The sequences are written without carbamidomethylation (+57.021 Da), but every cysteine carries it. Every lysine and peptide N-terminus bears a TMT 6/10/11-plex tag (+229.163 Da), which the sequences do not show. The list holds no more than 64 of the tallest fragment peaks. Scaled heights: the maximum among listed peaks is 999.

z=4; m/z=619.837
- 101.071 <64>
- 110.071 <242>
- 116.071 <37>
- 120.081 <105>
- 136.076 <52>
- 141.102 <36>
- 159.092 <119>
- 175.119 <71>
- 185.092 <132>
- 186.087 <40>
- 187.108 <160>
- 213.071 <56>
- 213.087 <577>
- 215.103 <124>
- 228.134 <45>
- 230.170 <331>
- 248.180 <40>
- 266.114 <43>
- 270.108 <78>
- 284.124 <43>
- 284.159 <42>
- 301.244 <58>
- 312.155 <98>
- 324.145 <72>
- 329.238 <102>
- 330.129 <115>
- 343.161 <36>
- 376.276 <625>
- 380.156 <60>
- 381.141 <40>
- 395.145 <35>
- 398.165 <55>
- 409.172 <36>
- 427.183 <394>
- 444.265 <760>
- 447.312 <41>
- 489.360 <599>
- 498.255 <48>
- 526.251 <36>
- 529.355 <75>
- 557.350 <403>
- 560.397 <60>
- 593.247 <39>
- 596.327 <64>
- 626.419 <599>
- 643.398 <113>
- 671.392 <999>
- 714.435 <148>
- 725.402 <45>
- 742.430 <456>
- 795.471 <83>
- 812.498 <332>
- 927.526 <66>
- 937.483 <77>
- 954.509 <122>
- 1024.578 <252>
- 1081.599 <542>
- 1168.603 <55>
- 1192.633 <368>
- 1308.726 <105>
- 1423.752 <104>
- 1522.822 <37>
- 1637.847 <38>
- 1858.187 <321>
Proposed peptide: VDINAPDVDVQGPDWHLK - very high
Modifications: only the fixed ones
Molecular formula: C106[13C]8H176N26[15N]2O33
Matched intensity: 90%
Cleavages seen: 16 of 17
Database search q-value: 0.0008
Source protein: Neuroblast differentiation-associated protein AHNAK (AHNAK, Q09666)
Taxon: Homo sapiens
Measured neutral mass: 2475.319 Da
Fragment annotation:
- 101.071 <64> (imm(Q))
- 110.071 <242> (imm(H))
- 116.071 <37> (unknown)
- 120.081 <105> (unknown)
- 136.076 <52> (unknown)
- 141.102 <36> (unknown)
- 159.092 <119> (imm(W))
- 175.119 <71> (unknown)
- 185.092 <132> (int(PD-CO))
- 186.087 <40> (int(NA))
- 187.108 <160> (int(DV-CO))
- 213.071 <56> (unknown)
- 213.087 <577> (int(PD))
- 215.103 <124> (int(DV))
- 228.134 <45> (int(IN))
- 230.170 <331> (cleaved tag)
- 248.180 <40> (unknown)
- 266.114 <43> (unknown)
- 270.108 <78> (int(GPD))
- 284.124 <43> (int(APD))
- 284.159 <42> (unknown)
- 301.244 <58> (a1)
- 312.155 <98> (int(PDV))
- 324.145 <72> (int(WH))
- 329.238 <102> (b1)
- 330.129 <115> (int(DVD))
- 343.161 <36> (int(DIN))
- 376.276 <625> (y1)
- 380.156 <60> (unknown)
- 381.141 <40> (unknown)
- 395.145 <35> (unknown)
- 398.165 <55> (int(NAPD))
- 409.172 <36> (unknown)
- 427.183 <394> (int(PDVD))
- 444.265 <760> (b2)
- 447.312 <41> (unknown)
- 489.360 <599> (y2)
- 498.255 <48> (unknown)
- 526.251 <36> (int(PDVDV))
- 529.355 <75> (a3)
- 557.350 <403> (b3)
- 560.397 <60> (unknown)
- 593.247 <39> (unknown)
- 596.327 <64> (y8-H2O^2)
- 626.419 <599> (y3)
- 643.398 <113> (a4)
- 671.392 <999> (b4)
- 714.435 <148> (a5)
- 725.402 <45> (b5-NH3)
- 742.430 <456> (b5)
- 795.471 <83> (y4-NH3)
- 812.498 <332> (y4)
- 927.526 <66> (y5)
- 937.483 <77> (b7-NH3)
- 954.509 <122> (b7)
- 1024.578 <252> (y6)
- 1081.599 <542> (y7)
- 1168.603 <55> (b9)
- 1192.633 <368> (y8-NH3)
- 1308.726 <105> (y9)
- 1423.752 <104> (y10)
- 1522.822 <37> (y11)
- 1637.847 <38> (y12)
- 1858.187 <321> (unknown)

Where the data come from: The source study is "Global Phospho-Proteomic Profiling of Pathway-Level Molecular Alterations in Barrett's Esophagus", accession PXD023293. Species sampled: Homo sapiens. Recorded for this sample: material: esophageal biopsy; multiplexed: Barrett's esophagus, paired adjacent normal and non-Barrett's control biopsies. Proteolysis: trypsin. MS/MS acquired on Q Exactive HF-X. Fragments with a clear isotope pattern were recalculated as singly charged ions.